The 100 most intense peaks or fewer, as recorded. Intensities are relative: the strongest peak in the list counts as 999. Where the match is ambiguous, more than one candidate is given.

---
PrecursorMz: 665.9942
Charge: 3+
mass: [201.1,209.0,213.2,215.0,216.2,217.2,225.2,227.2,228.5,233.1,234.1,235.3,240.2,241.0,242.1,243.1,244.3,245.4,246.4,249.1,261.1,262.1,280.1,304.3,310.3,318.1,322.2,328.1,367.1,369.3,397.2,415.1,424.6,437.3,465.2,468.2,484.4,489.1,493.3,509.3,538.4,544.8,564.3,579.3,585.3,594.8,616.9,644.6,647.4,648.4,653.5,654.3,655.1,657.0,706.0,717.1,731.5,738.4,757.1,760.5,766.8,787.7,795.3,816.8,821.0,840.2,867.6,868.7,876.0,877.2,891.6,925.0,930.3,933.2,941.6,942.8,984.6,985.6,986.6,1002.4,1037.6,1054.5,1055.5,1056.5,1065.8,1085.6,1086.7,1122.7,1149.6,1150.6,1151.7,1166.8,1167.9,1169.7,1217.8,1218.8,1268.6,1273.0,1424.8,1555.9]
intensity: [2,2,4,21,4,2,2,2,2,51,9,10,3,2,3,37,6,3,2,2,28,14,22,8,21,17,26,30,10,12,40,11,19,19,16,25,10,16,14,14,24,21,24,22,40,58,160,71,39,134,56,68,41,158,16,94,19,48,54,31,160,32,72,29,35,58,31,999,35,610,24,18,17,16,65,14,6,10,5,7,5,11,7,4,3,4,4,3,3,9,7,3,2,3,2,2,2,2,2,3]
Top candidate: FLGFVDTEEMTGTHLHR[Label:13C(6)]
Chance of being right: 0.80
Precursor neutral mass: 1994.961 Da
Fragment assignments:
mz,ion
868.7,y(15) 2+
616.9,y(16) 3+
766.8,y(13) 2+
717.1,y(12) 2+
941.6,y(8)-NH3
585.3,b(10) 2+
243.1,b(2)-H2O
261.1,b(2)
564.3,b(5)
942.8,y(8)-NH3 isotope

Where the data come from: The sample material stems from Homo sapiens. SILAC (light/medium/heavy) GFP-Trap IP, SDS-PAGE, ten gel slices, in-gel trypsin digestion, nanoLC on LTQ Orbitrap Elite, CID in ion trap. Sample conditions: strain: Flp-In T-REx 293; material: cells; time: 3 h induction. Proteins were digested with trypsin. Tandem mass spectra were obtained on LTQ Orbitrap Elite. Fragment masses are of low resolution, good to about 0.5 m/z.